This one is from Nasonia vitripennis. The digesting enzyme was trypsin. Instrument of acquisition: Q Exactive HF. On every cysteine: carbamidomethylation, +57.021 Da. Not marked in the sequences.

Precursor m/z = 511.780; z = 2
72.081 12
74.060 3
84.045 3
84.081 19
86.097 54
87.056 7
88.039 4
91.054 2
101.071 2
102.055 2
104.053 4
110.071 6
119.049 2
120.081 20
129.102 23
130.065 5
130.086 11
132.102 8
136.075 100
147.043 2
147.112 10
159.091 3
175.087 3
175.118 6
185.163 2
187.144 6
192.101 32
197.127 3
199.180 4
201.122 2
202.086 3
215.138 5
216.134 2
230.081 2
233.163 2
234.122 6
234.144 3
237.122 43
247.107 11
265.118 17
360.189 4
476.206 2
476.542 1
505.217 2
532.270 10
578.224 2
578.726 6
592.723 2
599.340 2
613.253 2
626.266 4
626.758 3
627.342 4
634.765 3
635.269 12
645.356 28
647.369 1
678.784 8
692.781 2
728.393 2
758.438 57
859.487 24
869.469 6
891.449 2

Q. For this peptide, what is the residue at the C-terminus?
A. Leucine or isoleucine (L/I)

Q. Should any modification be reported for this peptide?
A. None to report.

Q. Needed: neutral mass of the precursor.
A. The calculation (m/z − 1.00728) × 2 returns 1021.545 Da.

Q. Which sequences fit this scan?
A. YTLLRDEL
Estimated confidence: confident, 99%

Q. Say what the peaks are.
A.
74.06 → T immonium
84.05 → E-H2O immonium
86.10 → L/I immonium
88.04 → D immonium
102.06 → E immonium
132.10 → y1
136.08 → Y immonium
187.14 → int(TL-CO)
197.13 → int(TL-H2O)
215.14 → int(TL)
237.12 → a2
247.11 → b2-H2O
265.12 → b2
360.19 → b3-H2O
532.27 → y4
627.34 → y5-H2O
645.36 → y5
758.44 → y6
859.49 → y7
891.45 → b7

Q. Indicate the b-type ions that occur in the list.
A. b2 and b7.